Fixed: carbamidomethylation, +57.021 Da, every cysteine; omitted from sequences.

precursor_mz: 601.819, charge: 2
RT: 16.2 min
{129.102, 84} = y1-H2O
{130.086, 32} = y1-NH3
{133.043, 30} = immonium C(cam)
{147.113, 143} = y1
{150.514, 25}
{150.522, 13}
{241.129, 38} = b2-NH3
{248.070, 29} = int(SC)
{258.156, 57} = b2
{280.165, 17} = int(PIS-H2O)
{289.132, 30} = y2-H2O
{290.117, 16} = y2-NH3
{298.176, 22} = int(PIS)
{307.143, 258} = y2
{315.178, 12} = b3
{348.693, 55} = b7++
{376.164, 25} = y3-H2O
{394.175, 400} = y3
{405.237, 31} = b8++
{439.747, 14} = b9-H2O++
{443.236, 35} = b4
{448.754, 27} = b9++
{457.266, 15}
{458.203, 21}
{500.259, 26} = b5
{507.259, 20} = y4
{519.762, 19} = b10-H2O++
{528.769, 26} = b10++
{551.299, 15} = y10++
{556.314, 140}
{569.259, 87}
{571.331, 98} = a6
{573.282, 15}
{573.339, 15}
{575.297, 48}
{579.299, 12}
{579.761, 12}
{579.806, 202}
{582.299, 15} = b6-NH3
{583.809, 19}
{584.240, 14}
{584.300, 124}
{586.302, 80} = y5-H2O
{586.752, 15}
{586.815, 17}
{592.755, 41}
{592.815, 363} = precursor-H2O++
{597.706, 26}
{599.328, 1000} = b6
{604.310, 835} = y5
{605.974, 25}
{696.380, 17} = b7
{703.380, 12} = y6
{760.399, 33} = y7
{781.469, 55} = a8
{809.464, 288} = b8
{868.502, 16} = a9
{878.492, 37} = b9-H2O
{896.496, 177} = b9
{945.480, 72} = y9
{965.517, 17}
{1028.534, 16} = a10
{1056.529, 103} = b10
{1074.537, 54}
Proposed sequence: TRGQGVPISCK (very strong, 99%)
Modifications: only the fixed ones | Share of listed intensity explained: 83% | Cleavages seen: 10 of 10 | Precursor neutral mass: 1201.623 Da | Residues whose order the peaks leave open: none

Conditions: Experimental condition: run type: standard. Tandem mass spectra were obtained by HCD. These are synthetic peptides, not a digest.